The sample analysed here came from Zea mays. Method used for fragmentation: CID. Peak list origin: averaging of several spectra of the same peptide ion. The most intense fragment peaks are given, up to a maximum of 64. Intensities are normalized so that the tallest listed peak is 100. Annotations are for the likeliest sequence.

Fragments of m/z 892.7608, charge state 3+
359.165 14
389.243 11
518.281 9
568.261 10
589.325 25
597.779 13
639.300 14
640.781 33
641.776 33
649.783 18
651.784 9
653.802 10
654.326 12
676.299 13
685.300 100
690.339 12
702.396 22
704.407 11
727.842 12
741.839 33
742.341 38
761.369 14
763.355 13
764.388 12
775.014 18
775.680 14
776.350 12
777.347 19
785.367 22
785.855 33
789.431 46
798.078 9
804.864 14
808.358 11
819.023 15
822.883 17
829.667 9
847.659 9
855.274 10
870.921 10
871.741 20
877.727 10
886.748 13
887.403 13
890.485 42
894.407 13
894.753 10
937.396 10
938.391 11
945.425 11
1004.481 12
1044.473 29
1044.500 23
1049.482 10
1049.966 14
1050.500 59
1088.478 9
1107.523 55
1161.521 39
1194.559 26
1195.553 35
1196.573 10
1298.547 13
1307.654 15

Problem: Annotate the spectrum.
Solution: y3 +ITR 389.243, y4 +E 518.281, y5 +A 589.325, y6 +L 702.396, y7 +S 789.431, y8 +T 890.485, y10 +GC[Carbamidomethyl] 1107.523, y11 +S 1194.559, y11^2 597.779, y12 +L 1307.654, y12^2 654.326, y14^2 +M[Oxidation]A 763.355, b6 808.358, b7 +E 937.396, b8 +L 1050.500, b10 +TM[Oxidation] 1298.547, b10^2 649.783, b11^2 +A 685.300, b12^2 +L 741.839, b13^2 +S 785.367, b18^2 1044.473, b10-H2O^2 640.781, b11-H2O^2 676.299, b13-H2O^2 776.350, b14-H2O^2 804.864, parent-H2O^3 886.748, b12^2 13C 742.341, y11 13C 1195.553, y11 13C2 1196.573

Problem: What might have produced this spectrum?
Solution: M[Oxidation]LRDEFELTM[Oxidation]ALSGC[Carbamidomethyl]TSLAEITR (very high)

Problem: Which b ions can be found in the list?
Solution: b6, b7, b8, b10, b11, b12, b13 and b18.

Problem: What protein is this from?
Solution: Glycolate oxidase 1 (GO1, A0A3L6E0R4), residues 330 to 352.

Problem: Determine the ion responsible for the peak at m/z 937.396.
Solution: m/z 937.396 is identified as b7, representing the first 7 residues (MLRDEFE), charge 1+.